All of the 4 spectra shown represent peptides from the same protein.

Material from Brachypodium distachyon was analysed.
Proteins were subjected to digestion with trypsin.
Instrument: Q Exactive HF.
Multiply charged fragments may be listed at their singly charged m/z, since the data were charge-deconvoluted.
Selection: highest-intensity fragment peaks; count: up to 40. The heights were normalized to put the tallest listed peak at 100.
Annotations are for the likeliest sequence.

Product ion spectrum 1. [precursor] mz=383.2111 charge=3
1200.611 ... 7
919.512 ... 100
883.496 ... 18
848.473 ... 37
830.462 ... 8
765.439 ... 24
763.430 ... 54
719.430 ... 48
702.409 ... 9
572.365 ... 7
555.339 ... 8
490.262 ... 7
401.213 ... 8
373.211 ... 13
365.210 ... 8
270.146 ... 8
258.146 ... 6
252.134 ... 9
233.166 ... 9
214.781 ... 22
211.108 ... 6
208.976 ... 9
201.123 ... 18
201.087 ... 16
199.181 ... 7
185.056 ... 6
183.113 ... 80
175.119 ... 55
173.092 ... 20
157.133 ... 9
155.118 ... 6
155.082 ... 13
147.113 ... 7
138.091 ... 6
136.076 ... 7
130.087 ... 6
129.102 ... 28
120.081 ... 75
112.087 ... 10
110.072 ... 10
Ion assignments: 175.12 y1 +R, 572.37 y4 +IQR, 719.43 y5 +F, 848.47 y6 +E, 919.51 y7 +A, 555.34 y4-NH3, 702.41 y5-NH3, 830.46 y6-H2O, 211.11 b2-H2O, 201.12 a2, 173.09 internal AE-CO, 201.09 internal AE, 112.09 imm. R-NH3, 120.08 imm. F
Proposed peptide: EVAEFIQRR
ID confidence: almost certain

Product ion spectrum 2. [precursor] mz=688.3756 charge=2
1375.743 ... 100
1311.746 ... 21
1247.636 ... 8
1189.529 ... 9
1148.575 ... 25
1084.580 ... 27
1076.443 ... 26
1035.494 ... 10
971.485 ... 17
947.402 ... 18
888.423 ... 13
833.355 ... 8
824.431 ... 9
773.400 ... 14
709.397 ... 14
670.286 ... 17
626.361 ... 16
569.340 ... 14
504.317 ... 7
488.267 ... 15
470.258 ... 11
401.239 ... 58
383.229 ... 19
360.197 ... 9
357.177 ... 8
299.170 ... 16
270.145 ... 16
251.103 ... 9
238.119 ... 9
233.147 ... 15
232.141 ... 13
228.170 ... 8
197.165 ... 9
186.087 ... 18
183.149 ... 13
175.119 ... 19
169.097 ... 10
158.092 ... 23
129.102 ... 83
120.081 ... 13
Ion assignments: 175.12 y1 +R, 569.34 y5, 626.36 y6 +G, 773.40 y7 +M[Oxidation], 888.42 y8 +D, 1035.49 y9 +F, 1148.58 y10 +L, 1247.64 y11 +V, 228.17 b2 +KV, 158.09 y1-NH3, 709.40 y7-CH4SO, 824.43 y8-CH4SO, 1084.58 y10-CH4SO, 1375.74 precursor, 120.08 imm. F
Proposed peptide: KVLFDM[Oxidation]GPPISR
ID confidence: almost certain

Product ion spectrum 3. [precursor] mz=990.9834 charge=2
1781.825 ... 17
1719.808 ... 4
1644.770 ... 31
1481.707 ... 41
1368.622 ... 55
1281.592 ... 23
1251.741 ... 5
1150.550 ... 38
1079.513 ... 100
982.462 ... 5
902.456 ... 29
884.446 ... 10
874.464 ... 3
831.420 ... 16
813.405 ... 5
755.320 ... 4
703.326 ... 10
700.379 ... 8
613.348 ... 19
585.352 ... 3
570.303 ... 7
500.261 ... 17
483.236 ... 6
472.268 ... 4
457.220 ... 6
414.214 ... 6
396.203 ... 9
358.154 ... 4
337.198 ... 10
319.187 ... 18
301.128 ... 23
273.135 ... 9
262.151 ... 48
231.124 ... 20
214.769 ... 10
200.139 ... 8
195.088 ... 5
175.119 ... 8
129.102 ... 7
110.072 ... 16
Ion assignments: 175.12 y1 +R, 262.15 y2 +S, 982.46 y10, 1079.51 y11 +P, 1150.55 y12 +A, 1281.59 y13 +M, 1368.62 y14 +S, 1481.71 y15 +L, 1644.77 y16 +Y, 1781.83 y17 +H, 200.14 b2 +AK, 337.20 b3 +H, 500.26 b4 +Y, 613.35 b5 +L, 700.38 b6 +S, 831.42 b7 +M, 902.46 b8 +A, 1719.81 b17, 319.19 b3-H2O, 483.24 b4-NH3, 813.41 b7-H2O, 884.45 b8-H2O, 472.27 a4, 585.35 a5, 874.46 a8, 273.14 internal HY-CO, 301.13 internal HY, 414.21 internal HYL, 110.07 imm. H
Proposed peptide: AKHYLSMAPGGLGAYSDSR
ID confidence: almost certain

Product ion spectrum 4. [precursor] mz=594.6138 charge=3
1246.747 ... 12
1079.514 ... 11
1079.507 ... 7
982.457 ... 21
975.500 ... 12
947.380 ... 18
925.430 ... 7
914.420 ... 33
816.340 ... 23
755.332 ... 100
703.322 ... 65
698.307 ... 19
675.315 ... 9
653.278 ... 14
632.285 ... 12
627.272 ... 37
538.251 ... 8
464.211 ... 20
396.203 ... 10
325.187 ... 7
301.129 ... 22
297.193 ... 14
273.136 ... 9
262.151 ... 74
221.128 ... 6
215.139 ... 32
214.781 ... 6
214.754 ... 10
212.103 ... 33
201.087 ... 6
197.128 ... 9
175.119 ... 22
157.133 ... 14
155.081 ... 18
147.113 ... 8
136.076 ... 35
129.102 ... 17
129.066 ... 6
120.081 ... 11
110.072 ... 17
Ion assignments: 175.12 y1 +R, 262.15 y2 +S, 464.21 y4 +SD, 627.27 y5 +Y, 698.31 y6 +A, 755.33 y7 +G, 925.43 y9 +GL, 982.46 y10 +G, 1079.51 y11 +P, 301.13 b2 +HY, 632.29 b5 +LSM, 703.32 b6 +A, 914.42 b9 +PGG, 396.20 b3-H2O, 273.14 a2, 129.07 internal GA, 155.08 internal PG, 212.10 internal PGG, 325.19 internal PGGL, 110.07 imm. H, 136.08 imm. Y
Proposed peptide: HYLSMAPGGLGAYSDSR
ID confidence: almost certain

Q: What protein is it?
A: Alanine aminotransferase 2 (BRADI_1g59220v3, A0A2K2DSF5).

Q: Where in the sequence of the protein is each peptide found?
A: AKHYLSMAPGGLGAYSDSR (89-107), HYLSMAPGGLGAYSDSR (91-107), EVAEFIQRR (115-123), KVLFDMGPPISR (268-279).

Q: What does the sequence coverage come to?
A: 8% of the protein: 40 of 478 residues.